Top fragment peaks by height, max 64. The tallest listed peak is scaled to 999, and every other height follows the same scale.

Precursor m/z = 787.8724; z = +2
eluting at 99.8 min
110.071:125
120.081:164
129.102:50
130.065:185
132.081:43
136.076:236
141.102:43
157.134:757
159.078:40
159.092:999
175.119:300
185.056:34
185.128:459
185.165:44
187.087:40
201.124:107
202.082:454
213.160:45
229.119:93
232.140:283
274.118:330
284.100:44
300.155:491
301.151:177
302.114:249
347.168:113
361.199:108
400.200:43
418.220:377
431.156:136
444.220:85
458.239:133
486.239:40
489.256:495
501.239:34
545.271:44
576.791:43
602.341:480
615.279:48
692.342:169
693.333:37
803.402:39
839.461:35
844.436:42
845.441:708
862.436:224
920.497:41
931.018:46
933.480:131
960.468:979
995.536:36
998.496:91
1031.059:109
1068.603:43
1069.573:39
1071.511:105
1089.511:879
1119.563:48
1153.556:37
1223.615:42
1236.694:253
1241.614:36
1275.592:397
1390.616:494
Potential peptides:
1. ALDWEDGWLAGWR (0.99)
Calculated monoisotopic mass: 1573.7314 Da
Intensity explained: 70%
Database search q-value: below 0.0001
Protein: site-specific DNA-methyltransferase (adenine-specific) (Pden_1525, A1B281)
Position in protein: 1068-1080
Order not shown by the fragments: A1-L2, G7-W8
Peaks accounted for:
175.119 y1
361.199 y2
418.220 y3
489.256 y4
602.341 y5
845.441 y7
960.468 y8
1089.511 y9
1275.592 y10
1390.616 y11
185.128 b2
300.155 b3
486.239 b4
615.279 b5
157.134 a2
458.239 a4
201.124 LD-CO internal
229.119 LD internal
274.118 DW-CO internal
302.114 DW internal
431.156 DWE internal
159.092 immonium W
Likely co-fragmented peptide: SNVAEAIFGVHPAPIGDILIDGR (3+), giving b2 202.082, y2 232.140, b3 301.151, y3 347.168, y10 1068.603, y12 1236.694

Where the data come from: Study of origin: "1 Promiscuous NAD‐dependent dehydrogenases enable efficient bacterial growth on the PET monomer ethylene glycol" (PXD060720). The specimen is from Paracoccus denitrificans SD1. The sample: material: cells. The enzyme used for digestion was trypsin. Instrument used: Orbitrap Exploris 480. Fragmentation used: HCD.